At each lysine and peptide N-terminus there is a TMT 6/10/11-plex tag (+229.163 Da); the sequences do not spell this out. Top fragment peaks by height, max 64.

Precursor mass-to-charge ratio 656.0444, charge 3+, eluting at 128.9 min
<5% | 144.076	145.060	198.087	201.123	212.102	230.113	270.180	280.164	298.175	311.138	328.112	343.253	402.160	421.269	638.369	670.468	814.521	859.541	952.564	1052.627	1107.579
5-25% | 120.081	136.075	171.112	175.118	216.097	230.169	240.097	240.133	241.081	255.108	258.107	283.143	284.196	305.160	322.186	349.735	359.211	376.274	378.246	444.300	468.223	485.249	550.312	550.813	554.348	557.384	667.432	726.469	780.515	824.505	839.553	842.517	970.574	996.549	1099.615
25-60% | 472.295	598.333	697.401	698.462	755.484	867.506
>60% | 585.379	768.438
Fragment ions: 120.081 Imm-F; 136.075 Imm-Y; 145.060 internal-GS; 171.112 internal-LG; 175.118 y1; 198.087 internal-SQ-H2O; 216.097 internal-SQ; 230.113 internal-QE-CO; 230.169 whole tag; 240.097 internal-QE-H2O; 258.107 internal-QE; 270.180 internal-VAV; 283.143 internal-YF-CO; 284.196 internal-LLG; 305.160 y2-NH3; 311.138 internal-YF; 322.186 y2; 359.211 b1; 402.160 internal-GSQE; 444.300 a2; 468.223 y3-NH3; 472.295 b2; 485.249 y3; 557.384 a3; 585.379 b3; 598.333 y4; 670.468 a4; 697.401 y5; 698.462 b4; 755.484 b5; 768.438 y6; 814.521 a6; 824.505 b6-H2O; 842.517 b6; 867.506 y7; 952.564 b7-H2O; 970.574 b7; 996.549 y8; 1099.615 b8; 1107.579 y9-NH3
Candidates:
#1 ELLLGSQEVAVIYFR | 0.99
Modifications: only the fixed ones
Chemical formula: C89[13C]4H149N20[15N]O25
Share of listed intensity explained: 81%
Cleavages seen: 14 of 14
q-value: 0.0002
Stretches of unproven order: none

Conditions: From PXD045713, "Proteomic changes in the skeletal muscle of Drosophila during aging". Sample from Drosophila melanogaster. Conditions of this sample: run type: fraction series; strain: w1118; material: thorax (skeletal muscle), male; mixed conditions: age 1 week and 8 weeks; fraction: 2. The proteins had been digested by trypsin. Mass spectrometer: Orbitrap Fusion. Fragmentation method: HCD.